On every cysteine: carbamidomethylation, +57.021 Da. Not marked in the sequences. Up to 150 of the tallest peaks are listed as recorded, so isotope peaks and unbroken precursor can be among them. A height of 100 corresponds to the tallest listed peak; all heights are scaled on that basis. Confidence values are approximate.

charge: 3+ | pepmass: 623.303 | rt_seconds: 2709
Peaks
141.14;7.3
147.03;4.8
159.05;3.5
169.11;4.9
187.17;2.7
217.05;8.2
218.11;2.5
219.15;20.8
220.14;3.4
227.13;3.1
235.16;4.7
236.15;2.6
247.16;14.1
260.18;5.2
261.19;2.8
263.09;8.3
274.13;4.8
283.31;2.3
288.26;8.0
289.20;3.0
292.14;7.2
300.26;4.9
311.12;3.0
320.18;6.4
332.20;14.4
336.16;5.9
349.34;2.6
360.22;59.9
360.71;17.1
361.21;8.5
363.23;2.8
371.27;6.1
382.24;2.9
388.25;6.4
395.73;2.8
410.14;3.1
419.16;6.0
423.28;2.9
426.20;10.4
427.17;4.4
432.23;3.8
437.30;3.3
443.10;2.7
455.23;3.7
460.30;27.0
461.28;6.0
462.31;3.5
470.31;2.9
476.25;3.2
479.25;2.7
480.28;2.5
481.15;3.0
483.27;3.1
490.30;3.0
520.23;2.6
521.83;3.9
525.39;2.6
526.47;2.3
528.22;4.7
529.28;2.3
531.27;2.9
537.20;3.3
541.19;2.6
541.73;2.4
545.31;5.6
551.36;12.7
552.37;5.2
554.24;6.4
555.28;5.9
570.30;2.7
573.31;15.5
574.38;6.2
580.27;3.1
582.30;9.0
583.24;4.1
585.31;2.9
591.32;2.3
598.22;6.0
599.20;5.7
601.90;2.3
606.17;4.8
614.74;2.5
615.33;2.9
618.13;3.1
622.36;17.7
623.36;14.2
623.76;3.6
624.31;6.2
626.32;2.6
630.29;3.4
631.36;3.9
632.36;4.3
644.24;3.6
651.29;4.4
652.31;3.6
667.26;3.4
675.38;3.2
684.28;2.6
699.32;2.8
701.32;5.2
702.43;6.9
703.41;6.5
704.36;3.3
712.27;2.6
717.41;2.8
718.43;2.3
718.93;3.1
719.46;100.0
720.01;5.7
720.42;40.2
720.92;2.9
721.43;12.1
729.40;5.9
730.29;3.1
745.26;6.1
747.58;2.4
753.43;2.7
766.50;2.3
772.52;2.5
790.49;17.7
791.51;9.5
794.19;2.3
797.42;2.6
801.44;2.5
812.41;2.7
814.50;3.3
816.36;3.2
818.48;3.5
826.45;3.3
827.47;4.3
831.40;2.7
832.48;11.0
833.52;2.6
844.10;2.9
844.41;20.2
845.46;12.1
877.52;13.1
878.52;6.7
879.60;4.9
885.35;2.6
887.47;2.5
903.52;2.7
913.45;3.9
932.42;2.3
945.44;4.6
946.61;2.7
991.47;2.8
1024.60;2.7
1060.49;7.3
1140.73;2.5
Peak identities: 388.25: y3 +QIK; 551.36: y4 +Y; 719.46: y6 +PA; 360.22: y6^2; 790.49: y7 +A; 877.52: y8 +S; 1024.60: y9 +F; 247.16: b2 +VF; 419.16: b4 +GD; 582.30: b5 +Y; 729.40: b6 +F; 844.41: b7 +D; 991.47: b8 +F; 219.15: a2; 552.37: y4 iso1; 583.24: b5 iso1; 730.29: b6 iso1; 791.51: y7 iso1; 845.46: b7 iso1; 878.52: y8 iso1
Likeliest peptide: VFGDYFDFSAPAYQIK
Estimated confidence: 99%
Mods: none
Chemical formula: C91H122N18O25
Theoretical neutral mass: 1866.8829 Da
Intensity explained: 34%
Cleavages seen: 10 of 15
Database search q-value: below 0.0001
Measured neutral mass: 1866.887 Da

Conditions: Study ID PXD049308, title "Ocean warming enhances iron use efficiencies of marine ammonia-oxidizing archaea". Material from Nitrosopumilus maritimus SCM1 was analysed. Digest: trypsin. Instrument | Orbitrap Fusion. Expect fragment mass errors of up to 0.5 m/z.